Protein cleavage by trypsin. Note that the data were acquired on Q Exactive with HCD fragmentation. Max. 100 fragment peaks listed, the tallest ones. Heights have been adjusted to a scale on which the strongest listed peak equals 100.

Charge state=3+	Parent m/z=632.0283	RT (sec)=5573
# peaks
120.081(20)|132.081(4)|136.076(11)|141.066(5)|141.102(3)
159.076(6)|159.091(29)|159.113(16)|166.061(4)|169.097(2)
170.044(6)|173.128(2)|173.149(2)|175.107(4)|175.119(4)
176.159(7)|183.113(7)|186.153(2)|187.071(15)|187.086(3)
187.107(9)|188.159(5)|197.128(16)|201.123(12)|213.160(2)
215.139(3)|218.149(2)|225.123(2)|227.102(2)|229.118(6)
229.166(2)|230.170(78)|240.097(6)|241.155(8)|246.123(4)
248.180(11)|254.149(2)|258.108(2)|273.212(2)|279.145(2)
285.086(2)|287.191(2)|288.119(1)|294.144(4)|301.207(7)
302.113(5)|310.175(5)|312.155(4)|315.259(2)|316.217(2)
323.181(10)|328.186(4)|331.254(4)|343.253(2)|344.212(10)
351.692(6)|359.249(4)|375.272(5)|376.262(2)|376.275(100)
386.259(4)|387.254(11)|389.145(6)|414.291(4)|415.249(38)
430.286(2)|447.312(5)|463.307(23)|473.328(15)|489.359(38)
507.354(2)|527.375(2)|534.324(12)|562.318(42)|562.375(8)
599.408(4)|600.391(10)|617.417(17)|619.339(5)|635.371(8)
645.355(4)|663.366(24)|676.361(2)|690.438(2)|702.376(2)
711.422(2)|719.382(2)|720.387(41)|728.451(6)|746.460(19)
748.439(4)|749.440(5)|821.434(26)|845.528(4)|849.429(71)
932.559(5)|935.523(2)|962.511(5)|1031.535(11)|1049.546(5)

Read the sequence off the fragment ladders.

The precursor, m/z 632.0283 with charge state 3+, has neutral mass 1893.063 Da.

y-ion ladder, read starting at the C-terminus, from H2O plus a proton (19.018):
y1 376.275: +357.257 = K(+229.16)
y2 489.359: +113.084 = L/I
y3 617.417: +128.058 = Q
y4 746.460: +129.043 = E
y5 845.528: +99.068 = V
y6 932.559: +87.031 = S
Between the last y ion and the whole peptide (MH+): 961.51 = a gap that this step does not resolve

With a proton (1.007) as the starting point, the b ladder from the N-terminus reads:
b1 287.191: +286.184 = G with the terminal +229.16
b2 344.212: +57.021 = G
b3 415.249: +71.037 = A
b4 562.318: +147.069 = F
b5 663.366: +101.048 = T
b6 720.387: +57.021 = G
b7 849.429: +129.042 = E
b8 962.511: +113.082 = L/I
b9 1049.546: +87.035 = S

matched_peptide = (tmt)-GGAFTGEISVEQLK(tmt); calculated_mass = 1893.061 Da. These steps cannot tell L from I.

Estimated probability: 99%
Marked peaks:
mz,ion
120.081,immonium F
141.066,internal-TG-H2O
159.076,internal-TG
159.113,internal-SV-CO
169.097,internal-SV-H2O
173.128,internal-IS-CO
183.113,internal-IS-H2O
187.071,internal-GE
187.107,internal-SV
201.123,internal-IS
229.118,internal-VE
230.170,tag ion
240.097,internal-EQ-H2O
258.108,internal-EQ
287.191,b1
288.119,internal-TGE
316.217,a2
344.212,b2
359.249,y1-NH3
376.275,y1
387.254,a3
415.249,b3
489.359,y2
534.324,a4
562.318,b4
599.408,y3-H2O
600.391,y3-NH3
617.417,y3
635.371,a5
645.355,b5-H2O
663.366,b5
702.376,b6-H2O
720.387,b6
728.451,y4-H2O
746.460,y4
821.434,a7
845.528,y5
849.429,b7
932.559,y6
962.511,b8
1031.535,b9-H2O
1049.546,b9